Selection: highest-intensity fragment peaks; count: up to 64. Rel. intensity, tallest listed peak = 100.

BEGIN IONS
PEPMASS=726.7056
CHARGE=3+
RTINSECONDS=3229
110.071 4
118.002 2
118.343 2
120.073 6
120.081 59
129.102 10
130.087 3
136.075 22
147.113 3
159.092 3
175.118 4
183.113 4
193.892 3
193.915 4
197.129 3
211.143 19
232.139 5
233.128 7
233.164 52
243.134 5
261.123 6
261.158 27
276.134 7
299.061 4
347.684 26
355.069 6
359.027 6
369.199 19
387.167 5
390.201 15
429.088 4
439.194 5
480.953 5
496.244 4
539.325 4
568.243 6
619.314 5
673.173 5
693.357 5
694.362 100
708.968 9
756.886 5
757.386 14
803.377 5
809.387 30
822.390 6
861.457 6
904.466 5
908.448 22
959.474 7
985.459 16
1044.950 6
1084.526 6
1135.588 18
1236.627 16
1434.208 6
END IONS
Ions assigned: 175.118 y1 +R, 232.139 y2 +G, 369.199 y3 +H, 694.362 y6 +PEV, 347.684 y6^2, 809.387 y7 +D, 908.448 y8 +V, 1135.588 y11 +GGL, 1236.627 y12 +T, 756.886 y14^2 +YL, 261.158 b2 +FL, 390.201 b3 +E, 233.164 a2, 243.134 int LE, 276.134 int FQ, 439.194 int FQY, 110.071 imm. H, 120.081 imm. F, 136.075 imm. Y, 757.386 y14^2 13C
Proposed sequence: FLEFQYLTGGLVDPEVHGR at M+1
Confidence in the match: 90%
Intensity explained: 69%
Cleavages seen: 11 of 18
Order not shown by the fragments: F1-L2, F4-Q5, Y6-L7, G9-L11, P14-V16

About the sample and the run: Sample species: Homo sapiens. The protease used was trypsin. Method used for fragmentation: HCD.